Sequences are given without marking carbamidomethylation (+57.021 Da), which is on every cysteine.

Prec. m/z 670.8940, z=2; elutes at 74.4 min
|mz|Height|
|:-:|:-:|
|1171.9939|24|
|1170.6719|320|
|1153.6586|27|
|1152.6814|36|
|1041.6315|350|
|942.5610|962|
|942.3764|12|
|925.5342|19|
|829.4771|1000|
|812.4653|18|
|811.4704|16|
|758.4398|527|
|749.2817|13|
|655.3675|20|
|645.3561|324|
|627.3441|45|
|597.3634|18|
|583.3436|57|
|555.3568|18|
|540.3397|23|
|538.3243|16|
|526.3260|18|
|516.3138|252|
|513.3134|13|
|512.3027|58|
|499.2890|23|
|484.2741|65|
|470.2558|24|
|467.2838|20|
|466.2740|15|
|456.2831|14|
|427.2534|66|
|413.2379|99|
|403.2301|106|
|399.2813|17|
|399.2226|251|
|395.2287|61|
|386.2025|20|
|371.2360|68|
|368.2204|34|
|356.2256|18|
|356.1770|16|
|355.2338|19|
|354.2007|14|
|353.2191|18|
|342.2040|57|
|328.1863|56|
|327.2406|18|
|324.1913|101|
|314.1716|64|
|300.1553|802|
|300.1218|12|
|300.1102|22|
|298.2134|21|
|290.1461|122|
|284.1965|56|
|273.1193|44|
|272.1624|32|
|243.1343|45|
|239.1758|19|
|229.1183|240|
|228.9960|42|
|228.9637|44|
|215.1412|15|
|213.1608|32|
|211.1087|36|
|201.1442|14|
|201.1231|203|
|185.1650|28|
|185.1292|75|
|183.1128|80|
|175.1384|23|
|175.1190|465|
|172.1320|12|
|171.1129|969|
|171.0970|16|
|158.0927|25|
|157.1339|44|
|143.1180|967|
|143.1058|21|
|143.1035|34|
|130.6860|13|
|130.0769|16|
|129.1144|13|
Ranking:
#1 AVEVLALELLDR [99%]
Mods: none
Elemental formula: C60H105N15O19
Monoisotopic mass: 1339.7711 Da
Bond coverage: 10 of 11
Precursor neutral mass: 1339.773 Da
Peak assignments: y7 = 829.4771 | b2 = 171.1129 | a2 = 143.1180 | y8 = 942.5610 | b3 = 300.1553 | y6 = 758.4398 | y1 = 175.1190 | y9 = 1041.6315 | y5 = 645.3561 | y10 = 1170.6719 | y4 = 516.3138 | b4 = 399.2226 | internal VE = 229.1183 | internal VE-28 = 201.1231 | y2 = 290.1461 | y3 = 403.2301 | internal EVL-18 = 324.1913 | internal EVLA = 413.2379 | internal LA = 185.1292 | internal LALE = 427.2534 | internal ALE = 314.1716 | b5 = 512.3027 | internal EVL = 342.2040 | b6 = 583.3436 | internal VLA = 284.1965 | internal VEV = 328.1863 | internal LE = 243.1343 | y5-18 = 627.3441 | y2-17 = 273.1193 | internal LA-28 = 157.1339 | internal VE-18 = 211.1087 | internal VL = 213.1608 | a3 = 272.1624 | internal VL-28 = 185.1650 | y1-17 = 158.0927 | y4-17 = 499.2890 | internal LAL = 298.2134 | y3-17 = 386.2025 | y8-17 = 925.5342 | y7-18 = 811.4704 | Imm-R = 129.1144

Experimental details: The sample: organism: Metallosphaera javensis; material: whole cells; treatment: none (host monoculture). Proteins were digested with trypsin. Data were collected with HCD fragmentation on Orbitrap Exploris 480.